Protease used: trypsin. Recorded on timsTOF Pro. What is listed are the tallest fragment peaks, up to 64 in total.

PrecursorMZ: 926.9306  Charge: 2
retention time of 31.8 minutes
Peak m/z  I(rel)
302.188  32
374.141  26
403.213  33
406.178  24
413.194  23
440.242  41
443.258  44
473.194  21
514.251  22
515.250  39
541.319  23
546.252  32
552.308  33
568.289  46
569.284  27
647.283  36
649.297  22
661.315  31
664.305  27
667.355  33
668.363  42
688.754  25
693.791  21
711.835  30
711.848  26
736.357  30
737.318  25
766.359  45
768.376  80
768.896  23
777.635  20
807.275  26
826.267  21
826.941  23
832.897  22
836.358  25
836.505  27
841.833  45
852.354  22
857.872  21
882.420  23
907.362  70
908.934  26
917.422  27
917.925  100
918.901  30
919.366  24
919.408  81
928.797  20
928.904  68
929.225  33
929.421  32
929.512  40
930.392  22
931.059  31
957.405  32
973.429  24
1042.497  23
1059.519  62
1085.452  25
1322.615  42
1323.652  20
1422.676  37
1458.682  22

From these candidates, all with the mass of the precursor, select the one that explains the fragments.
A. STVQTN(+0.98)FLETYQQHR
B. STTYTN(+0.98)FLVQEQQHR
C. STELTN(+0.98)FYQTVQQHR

The answer is C. Ion types: b and y; matched: 3 for A, 4 for B and 11 for C.

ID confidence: 99%
Peak assignments: y3 = 440.242 | y4 = 568.289 | y5 = 667.355 | y8 = 1059.519 | y10++ = 661.315 | y11 = 1422.676 | y11++ = 711.848 | y12++ = 768.376 | y13++ = 832.897 | b6 = 647.283 | b8 = 957.405 | b9 = 1085.452 | y8-NH3 = 1042.497 | b4-H2O = 413.194 | b5-H2O = 514.251 | a8 = 929.421 | prec-H2O++ = 917.925